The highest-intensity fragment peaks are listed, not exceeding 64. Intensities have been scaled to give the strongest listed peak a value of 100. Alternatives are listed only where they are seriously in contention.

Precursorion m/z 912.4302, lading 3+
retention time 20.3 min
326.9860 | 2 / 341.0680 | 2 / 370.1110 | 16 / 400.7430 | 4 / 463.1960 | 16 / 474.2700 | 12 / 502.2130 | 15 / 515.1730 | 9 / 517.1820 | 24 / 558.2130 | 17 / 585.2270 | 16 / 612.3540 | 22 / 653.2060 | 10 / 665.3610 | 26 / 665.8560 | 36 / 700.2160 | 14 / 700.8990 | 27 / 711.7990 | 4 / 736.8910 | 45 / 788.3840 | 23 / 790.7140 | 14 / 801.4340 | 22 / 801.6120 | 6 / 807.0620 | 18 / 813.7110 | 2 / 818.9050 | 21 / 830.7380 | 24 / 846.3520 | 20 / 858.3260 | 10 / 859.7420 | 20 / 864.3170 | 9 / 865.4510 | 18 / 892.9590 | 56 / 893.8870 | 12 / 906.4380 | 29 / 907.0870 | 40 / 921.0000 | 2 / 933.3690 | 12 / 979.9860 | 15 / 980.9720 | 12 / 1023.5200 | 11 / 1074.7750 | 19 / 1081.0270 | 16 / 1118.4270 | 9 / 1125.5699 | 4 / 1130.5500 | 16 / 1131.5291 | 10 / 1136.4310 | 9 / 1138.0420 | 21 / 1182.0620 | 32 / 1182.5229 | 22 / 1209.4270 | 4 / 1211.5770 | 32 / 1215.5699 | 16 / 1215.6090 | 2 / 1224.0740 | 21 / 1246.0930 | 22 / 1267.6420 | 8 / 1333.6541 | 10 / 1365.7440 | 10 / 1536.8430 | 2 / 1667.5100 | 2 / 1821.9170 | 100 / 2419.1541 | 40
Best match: ASSAGSDNSSSGQQAAGLESERLAPTTR [90%]
Mods: none
Elemental formula: C107H179N37O47
Monoisotopic mass: 2734.2754 Da
Error: -2.4 ppm
Bonds covered: 10 of 27
From protein: Small ribosomal subunit protein bS18c (CHLRE_09g388282v5, A0A2K3DDW6)
Location: 42-69
Organism: Chlamydomonas reinhardtii
Observed mass: 2734.269 Da
Annotation: 474.2700: y4, 665.3610: y12 2+, 892.9590: y17 2+, 979.9860: y19 2+, 1023.5200: y20 2+, 1138.0420: y22 2+, 2419.1541: y24, 859.7420: y26 3+, 864.3170: b10, 1136.4310: b13, 1131.5291: b24 2+, 558.2130: b7-H2O, 933.3690: b11-H2O, 1118.4270: b13-H2O, 906.4380: parent-H2O 3+

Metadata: The origin of the sample is Chlamydomonas reinhardtii. Conditions of this sample: material: purified mitochondria; extract: immunoprecipitation eluate. The proteins had been digested by trypsin. The experiment used Q Exactive as its mass spectrometer.